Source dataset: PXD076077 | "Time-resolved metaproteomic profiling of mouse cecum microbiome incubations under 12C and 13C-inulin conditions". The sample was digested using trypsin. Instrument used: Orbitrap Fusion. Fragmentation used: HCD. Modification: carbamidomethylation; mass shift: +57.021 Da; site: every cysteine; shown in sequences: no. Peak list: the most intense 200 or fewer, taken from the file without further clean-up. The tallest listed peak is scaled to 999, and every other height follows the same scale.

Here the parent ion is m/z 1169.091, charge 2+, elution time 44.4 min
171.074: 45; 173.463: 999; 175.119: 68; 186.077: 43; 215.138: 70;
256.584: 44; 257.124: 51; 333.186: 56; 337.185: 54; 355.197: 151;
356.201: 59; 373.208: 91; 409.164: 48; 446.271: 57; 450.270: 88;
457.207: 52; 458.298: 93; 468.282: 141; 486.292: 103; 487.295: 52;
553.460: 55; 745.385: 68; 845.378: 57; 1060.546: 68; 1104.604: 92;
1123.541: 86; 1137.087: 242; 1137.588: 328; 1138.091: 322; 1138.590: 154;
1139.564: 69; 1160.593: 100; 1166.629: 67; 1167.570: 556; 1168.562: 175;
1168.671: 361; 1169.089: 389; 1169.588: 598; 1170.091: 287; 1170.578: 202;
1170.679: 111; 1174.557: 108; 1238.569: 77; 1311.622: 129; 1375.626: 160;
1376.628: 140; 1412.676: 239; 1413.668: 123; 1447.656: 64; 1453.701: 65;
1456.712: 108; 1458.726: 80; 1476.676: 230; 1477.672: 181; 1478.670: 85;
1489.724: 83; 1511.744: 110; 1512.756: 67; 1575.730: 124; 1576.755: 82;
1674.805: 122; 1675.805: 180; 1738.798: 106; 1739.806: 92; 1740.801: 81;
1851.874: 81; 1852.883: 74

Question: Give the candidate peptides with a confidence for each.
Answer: LGTTIIYVTHDQTEAM[+15.9949]TLGTR - 0.99

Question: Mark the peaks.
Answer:
* 175.12 = y(1)+ +R
* 333.19 = y(3)+ +GT
* 446.27 = y(4)+ +L
* 1123.54 = y(10)+
* 1238.57 = y(11)+ +D
* 1375.63 = y(12)+ +H
* 1476.68 = y(13)+ +T
* 1575.73 = y(14)+ +V
* 1738.80 = y(15)+ +Y
* 1851.87 = y(16)+ +I
* 373.21 = b(4)+
* 486.29 = b(5)+ +I
* 1311.62 = y(12)-CH4SO+
* 1412.68 = y(13)-CH4SO+
* 1511.74 = y(14)-CH4SO+
* 1674.81 = y(15)-CH4SO+
* 355.20 = b(4)-H2O+
* 468.28 = b(5)-H2O+
* 458.30 = a(5)+
* 1137.09 = precursor-CH4SO++
* 1169.09 = precursor++
* 356.20 = b(4)-H2O+ isotope
* 487.30 = b(5)+ isotope
* 1137.59 = precursor-CH4SO++ isotope
* 1138.09 = precursor-CH4SO++ 2nd isotope
* 1138.59 = precursor-CH4SO++ 3rd isotope
* 1169.59 = precursor++ isotope
* 1170.09 = precursor++ 2nd isotope
* 1376.63 = y(12)+ isotope
* 1413.67 = y(13)-CH4SO+ isotope
* 1477.67 = y(13)+ isotope
* 1478.67 = y(13)+ 2nd isotope
* 1512.76 = y(14)-CH4SO+ isotope
* 1675.81 = y(15)-CH4SO+ isotope
* 1739.81 = y(15)+ isotope
* 1740.80 = y(15)+ 2nd isotope
* 1852.88 = y(16)+ isotope

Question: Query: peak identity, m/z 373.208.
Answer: m/z 373.208: b(4)+, the first 4 residues (LGTT), charge 1+.